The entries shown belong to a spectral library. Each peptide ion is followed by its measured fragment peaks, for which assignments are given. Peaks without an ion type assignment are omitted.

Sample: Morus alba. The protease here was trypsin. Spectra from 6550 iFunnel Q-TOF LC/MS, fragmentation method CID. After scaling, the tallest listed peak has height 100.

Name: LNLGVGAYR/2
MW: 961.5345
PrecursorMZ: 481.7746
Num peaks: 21
72.078 6 immonium V
86.095 83 immonium L/I
175.119 13 y1
200.137 6 a2
211.108 9 b2-NH3
228.133 100 b2
285.158 6 int(NLG)
341.215 20 b3
381.215 22 b4-NH3
384.221 6 int(NLGV)
398.239 20 b4
425.235 5 y8++
466.239 59 y4
469.313 4 a5
472.766 6 p-H2O++
497.312 9 b5
548.293 5 y5-NH3
565.315 10 y5
622.332 57 y6
735.416 27 y7
849.457 13 y8
Confidence: 99%